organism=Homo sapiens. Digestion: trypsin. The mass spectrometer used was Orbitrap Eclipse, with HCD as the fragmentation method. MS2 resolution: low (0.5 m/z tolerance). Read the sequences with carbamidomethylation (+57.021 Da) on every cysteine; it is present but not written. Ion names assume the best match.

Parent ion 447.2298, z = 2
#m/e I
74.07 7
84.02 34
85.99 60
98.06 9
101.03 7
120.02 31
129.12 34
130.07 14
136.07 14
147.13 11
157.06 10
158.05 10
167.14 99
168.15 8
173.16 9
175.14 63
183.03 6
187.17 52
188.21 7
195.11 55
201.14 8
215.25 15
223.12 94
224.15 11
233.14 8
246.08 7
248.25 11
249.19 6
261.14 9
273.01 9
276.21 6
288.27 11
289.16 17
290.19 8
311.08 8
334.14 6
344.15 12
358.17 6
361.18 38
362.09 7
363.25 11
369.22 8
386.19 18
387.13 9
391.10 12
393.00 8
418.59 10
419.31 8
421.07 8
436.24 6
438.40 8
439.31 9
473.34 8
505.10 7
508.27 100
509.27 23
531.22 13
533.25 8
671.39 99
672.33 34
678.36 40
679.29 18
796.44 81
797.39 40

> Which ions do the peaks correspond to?
* 175.14 = y1 +R
* 421.07 = y3 +MD
* 508.27 = y4 +S
* 311.08 = y5²⁺ +L
* 678.36 = y6 +G
* 386.19 = b4
* 473.34 = b5 +S
* 157.06 = y1-H2O
* 369.22 = b4-NH3
* 358.17 = a4
* 273.01 = b3 or y2-NH3
* 438.40 = precursor-H2O²⁺
* 85.99 = imm. L/I
* 509.27 = y4 iso1
* 679.29 = y6 iso1

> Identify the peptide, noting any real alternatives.
1. SKGLSMDR (almost certain)

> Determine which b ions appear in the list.
b4 and b5.